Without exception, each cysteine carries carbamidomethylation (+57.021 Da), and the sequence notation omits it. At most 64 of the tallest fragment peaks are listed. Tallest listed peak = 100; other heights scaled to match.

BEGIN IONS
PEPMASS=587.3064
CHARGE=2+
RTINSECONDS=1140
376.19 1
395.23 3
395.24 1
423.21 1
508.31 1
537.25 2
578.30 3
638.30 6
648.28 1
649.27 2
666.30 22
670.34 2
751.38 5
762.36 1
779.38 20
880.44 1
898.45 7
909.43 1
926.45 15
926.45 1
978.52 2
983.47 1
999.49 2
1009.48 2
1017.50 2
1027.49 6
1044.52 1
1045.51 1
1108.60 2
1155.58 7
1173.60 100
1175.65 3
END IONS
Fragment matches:
y3 395.23
y4 508.31
y7 880.44
y8 1017.50
b3 423.21
b4 537.25
b5 666.30
b6 779.38
b7 926.45
b8 1027.49
y8-H2O 999.49
b5-H2O 648.28
b5-NH3 649.27
b6-NH3 762.36
b7-NH3 909.43
b8-H2O 1009.48
a5 638.30
a6 751.38
a7 898.45
precursor-H2O 2+ 578.30
precursor 1173.60
Candidates, best first:
  RHENEIFTK (firm, 99%)
Monoisotopic mass: 1172.5938 Da; Share of listed intensity explained: 89%; Bonds covered: 8 of 8; Protein's organism: Chryseobacterium nematophagum; Measured neutral mass: 1172.598 Da; Residues whose order the peaks leave open: none

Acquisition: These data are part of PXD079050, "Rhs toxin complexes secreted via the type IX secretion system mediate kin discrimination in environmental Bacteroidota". The sample material stems from Chryseobacterium nematophagum. Conditions of this sample: material: culture supernatant (secreted proteins); genotype: wild type; time: overnight culture; extract: TCA precipitation. The proteins underwent trypsin digestion. Analysis was carried out on timsTOF HT.